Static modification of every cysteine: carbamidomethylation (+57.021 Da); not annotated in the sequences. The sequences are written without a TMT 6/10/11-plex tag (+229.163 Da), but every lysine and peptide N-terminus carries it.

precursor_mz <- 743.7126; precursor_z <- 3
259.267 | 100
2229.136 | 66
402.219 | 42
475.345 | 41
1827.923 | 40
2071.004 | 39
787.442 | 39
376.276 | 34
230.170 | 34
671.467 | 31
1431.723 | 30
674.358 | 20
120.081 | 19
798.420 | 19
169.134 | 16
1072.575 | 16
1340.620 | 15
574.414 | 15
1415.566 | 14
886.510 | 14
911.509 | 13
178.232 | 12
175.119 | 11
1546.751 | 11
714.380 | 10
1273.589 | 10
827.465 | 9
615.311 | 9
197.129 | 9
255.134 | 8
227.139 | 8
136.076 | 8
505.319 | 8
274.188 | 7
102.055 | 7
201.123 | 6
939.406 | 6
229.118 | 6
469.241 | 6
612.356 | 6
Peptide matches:
- GDPIADLYEDIAAEEK with a sodium ion in place of a proton (+21.982 Da); the site is not settled, probability 90%
Species: Bacillus subtilis
Observed mass: 2228.116 Da
Assigned peaks: 102.055 -> imm. E, 136.076 -> imm. Y, 230.170 -> tag ion, 376.276 -> y1+, 402.219 -> b2+, 505.319 -> y2+, 612.356 -> b4+, 798.420 -> b6+, 911.509 -> b7+, 1340.620 -> b10+, 1431.723 -> y10+, 1546.751 -> y11+, 1827.923 -> y14+, 2229.136 -> precursor+

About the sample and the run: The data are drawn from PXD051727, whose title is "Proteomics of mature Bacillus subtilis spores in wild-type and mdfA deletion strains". Sample species: Bacillus subtilis PY79. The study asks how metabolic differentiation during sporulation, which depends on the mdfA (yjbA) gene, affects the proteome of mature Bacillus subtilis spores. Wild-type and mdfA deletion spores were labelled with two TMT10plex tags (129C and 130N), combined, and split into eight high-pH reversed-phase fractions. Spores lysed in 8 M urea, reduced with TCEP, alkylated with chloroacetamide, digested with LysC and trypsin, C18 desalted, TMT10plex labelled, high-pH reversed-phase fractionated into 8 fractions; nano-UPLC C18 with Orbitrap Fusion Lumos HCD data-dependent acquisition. The sample: strain: PY79; material: mature spores; extract: high pH reversed-phase peptide fraction; fraction: 1. Enzyme used for proteolysis: trypsin.